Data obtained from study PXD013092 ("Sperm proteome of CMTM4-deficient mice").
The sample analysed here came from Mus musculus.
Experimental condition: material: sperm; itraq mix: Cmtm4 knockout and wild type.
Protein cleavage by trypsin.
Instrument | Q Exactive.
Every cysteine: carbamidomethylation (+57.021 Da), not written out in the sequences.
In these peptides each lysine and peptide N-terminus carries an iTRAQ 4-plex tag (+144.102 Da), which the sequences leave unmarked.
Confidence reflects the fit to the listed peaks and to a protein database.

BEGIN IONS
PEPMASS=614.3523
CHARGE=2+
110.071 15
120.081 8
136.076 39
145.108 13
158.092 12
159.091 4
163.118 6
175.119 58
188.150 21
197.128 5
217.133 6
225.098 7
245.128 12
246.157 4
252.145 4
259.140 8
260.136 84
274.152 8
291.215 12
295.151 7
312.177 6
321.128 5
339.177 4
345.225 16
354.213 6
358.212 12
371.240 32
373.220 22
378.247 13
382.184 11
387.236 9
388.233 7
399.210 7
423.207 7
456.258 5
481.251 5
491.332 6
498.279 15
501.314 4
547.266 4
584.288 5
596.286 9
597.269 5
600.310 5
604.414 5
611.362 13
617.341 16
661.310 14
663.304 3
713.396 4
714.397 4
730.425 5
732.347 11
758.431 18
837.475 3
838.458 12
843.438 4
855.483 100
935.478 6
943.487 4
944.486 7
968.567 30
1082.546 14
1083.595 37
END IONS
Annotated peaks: y1+ = 175.119, y2+ = 312.177, y3+ = 399.210, y4+ = 498.279, y5+ = 611.362, y6+ = 758.431, y7+ = 855.483, y8+ = 968.567, b1+ = 260.136, b2+ = 373.220, b4+ = 617.341, b5+ = 730.425, y1-NH3+ = 158.092, y2-NH3+ = 295.151, y3-NH3+ = 382.184, y4-NH3+ = 481.251, y7-H2O+ = 837.475, y7-NH3+ = 838.458, a2+ = 345.225, int PF-CO = 217.133, int SH = 225.098, int PF = 245.128, int LPF = 358.212, immonium H = 110.071, immonium F = 120.081, whole tag = 145.108
Best match: DLPFIVSHR
ID confidence: 99%
Lower-ranked matches: none
PTMs: only the fixed ones | Chemical formula: C54[13C]3H90N15[15N]O14 | Calculated mass: 1226.6893 Da | Matched intensity: 59% | Backbone bonds with an ion: 8 of 8 | Source protein: Tripeptidyl-peptidase 2 (Tpp2, Q64514) | Species: Mus musculus | Neutral mass: 1226.690 Da | Order taken from the database: none